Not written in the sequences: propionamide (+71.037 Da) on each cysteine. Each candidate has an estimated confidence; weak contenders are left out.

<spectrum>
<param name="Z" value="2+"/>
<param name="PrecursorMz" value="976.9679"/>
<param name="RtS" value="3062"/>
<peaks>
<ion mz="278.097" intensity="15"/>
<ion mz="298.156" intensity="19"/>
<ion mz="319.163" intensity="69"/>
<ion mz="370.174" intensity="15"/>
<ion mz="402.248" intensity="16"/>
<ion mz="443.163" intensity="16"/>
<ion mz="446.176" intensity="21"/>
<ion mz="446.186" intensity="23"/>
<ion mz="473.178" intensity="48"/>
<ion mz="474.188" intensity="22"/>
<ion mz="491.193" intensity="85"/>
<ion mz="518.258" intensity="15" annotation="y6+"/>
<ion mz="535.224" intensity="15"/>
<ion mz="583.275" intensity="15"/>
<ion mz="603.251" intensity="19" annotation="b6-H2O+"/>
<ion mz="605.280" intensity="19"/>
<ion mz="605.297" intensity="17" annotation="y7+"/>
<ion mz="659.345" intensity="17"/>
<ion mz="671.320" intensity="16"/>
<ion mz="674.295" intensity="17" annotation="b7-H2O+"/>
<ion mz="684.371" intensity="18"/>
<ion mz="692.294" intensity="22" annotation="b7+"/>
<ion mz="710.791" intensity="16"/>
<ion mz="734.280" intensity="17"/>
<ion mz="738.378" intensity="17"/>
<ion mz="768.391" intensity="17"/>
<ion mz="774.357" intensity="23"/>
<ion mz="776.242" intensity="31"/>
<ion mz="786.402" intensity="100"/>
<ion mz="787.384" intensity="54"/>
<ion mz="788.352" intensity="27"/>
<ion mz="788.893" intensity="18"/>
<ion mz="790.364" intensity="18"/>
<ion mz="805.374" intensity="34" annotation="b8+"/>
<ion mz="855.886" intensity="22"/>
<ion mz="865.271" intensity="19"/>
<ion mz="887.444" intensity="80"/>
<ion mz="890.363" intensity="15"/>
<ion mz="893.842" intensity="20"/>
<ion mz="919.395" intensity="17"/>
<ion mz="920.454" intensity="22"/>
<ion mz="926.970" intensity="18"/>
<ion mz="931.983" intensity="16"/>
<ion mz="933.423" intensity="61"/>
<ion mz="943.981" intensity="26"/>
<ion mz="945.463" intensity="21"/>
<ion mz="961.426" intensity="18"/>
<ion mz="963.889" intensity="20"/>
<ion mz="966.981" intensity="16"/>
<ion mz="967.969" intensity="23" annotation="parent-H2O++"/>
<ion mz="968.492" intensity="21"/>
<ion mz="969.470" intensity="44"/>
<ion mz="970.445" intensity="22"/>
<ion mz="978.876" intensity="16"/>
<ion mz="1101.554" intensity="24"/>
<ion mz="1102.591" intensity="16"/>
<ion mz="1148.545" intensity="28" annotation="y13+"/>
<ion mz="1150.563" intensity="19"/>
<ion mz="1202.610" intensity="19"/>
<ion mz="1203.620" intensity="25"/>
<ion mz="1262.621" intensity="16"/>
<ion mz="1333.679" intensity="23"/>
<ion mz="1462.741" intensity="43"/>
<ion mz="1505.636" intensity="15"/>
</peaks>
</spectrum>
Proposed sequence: GSM[+15.9949]ESLALSNATGLSADGGAK
Match confidence: toss-up
Measured neutral mass: 1951.921 Da

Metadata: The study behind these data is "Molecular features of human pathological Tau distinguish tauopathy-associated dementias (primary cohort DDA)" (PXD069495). The analysed material came from Homo sapiens. Experimental condition: material: cerebral cortex; clinical group: chronic traumatic encephalopathy; extract: sarkosyl-insoluble fraction. Proteolytic enzyme: trypsin. Run on timsTOF Pro.